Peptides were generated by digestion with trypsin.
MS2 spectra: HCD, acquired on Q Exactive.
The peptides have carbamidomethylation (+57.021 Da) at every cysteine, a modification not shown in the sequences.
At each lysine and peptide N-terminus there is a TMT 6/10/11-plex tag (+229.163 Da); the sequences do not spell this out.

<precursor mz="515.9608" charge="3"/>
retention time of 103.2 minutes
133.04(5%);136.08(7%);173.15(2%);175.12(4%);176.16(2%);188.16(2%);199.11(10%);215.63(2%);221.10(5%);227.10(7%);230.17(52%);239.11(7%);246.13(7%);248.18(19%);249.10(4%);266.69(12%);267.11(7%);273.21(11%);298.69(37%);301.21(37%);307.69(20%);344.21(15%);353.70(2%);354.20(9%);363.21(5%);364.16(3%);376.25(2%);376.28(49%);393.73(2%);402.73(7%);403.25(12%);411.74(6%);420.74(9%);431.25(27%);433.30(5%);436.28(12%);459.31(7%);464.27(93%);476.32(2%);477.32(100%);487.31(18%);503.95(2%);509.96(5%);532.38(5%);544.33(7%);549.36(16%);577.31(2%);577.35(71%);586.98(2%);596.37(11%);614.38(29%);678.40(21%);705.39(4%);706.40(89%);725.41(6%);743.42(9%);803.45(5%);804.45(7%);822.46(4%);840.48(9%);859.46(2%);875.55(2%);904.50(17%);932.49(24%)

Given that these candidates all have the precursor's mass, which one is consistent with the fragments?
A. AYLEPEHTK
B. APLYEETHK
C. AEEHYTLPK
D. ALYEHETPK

The answer is A, AYLEPEHTK.

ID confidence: 99%
Labelled peaks: 136.08 -> imm. Y, 199.11 -> int EP-CO, 221.10 -> int HT-H2O, 227.10 -> int EP, 230.17 -> whole tag, 239.11 -> int HT, 249.10 -> int EH-H2O, 267.11 -> int EH, 273.21 -> a1, 298.69 -> y3-H2O^2, 301.21 -> b1, 307.69 -> y3^2, 363.21 -> y4-H2O^2, 364.16 -> int PEH, 376.28 -> y1, 411.74 -> y5-H2O^2, 420.74 -> y5^2, 436.28 -> a2, 459.31 -> y2-H2O, 464.27 -> b2, 477.32 -> y2, 509.96 -> parent-H2O^3, 549.36 -> a3, 577.35 -> b3, 596.37 -> y3-H2O, 614.38 -> y3, 678.40 -> a4, 706.40 -> b4, 725.41 -> y4-H2O, 743.42 -> y4, 803.45 -> b5, 822.46 -> y5-H2O, 840.48 -> y5, 904.50 -> a6, 932.49 -> b6